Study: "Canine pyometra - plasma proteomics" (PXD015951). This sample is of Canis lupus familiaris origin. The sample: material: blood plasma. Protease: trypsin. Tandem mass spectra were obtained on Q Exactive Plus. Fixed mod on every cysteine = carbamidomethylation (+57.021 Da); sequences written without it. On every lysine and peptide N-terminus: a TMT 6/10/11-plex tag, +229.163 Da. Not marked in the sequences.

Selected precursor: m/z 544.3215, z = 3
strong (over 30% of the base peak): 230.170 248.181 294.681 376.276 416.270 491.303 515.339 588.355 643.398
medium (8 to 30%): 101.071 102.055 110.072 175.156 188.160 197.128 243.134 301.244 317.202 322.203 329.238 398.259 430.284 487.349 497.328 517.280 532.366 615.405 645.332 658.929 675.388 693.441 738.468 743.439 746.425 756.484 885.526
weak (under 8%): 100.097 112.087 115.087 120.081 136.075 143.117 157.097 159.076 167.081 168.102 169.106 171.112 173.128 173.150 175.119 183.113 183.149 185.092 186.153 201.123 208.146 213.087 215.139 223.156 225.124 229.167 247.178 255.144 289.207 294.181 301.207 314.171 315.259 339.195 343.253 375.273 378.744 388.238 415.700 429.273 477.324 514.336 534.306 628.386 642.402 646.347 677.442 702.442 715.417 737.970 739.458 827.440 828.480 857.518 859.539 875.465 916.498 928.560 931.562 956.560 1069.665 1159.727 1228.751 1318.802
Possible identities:
1. VSVQLEASPDK: secure
Mods: only the fixed ones
Molecular formula: C66[13C]8H125N15[15N]2O23
Calculated mass: 1629.9343 Da
Error: +5.1 ppm
Stretches of unproven order: none
Peaks accounted for: 101.071 = imm. Q | 102.055 = imm. E | 157.097 = int(SP-CO) | 159.076 = int(AS) | 167.081 = int(SP-H2O) | 185.092 = int(SP) | 213.087 = int(PD) | 215.139 = int(LE-CO) | 225.124 = int(LE-H2O) | 230.170 = intact tag | 243.134 = int(LE) | 294.681 = y3++ | 301.244 = a1+ | 314.171 = int(LEA) | 329.238 = b1+ | 376.276 = y1+ | 398.259 = b2-H2O+ | 416.270 = b2+ | 487.349 = a3+ | 491.303 = y2+ | 497.328 = b3-H2O+ | 515.339 = b3+ | 588.355 = y3+ | 615.405 = a4+ | 643.398 = b4+ | 675.388 = y4+ | 738.468 = b5-H2O+ | 739.458 = b5-NH3+ | 746.425 = y5+ | 756.484 = b5+ | 875.465 = y6+ | 885.526 = b6+ | 928.560 = a7+ | 956.560 = b7+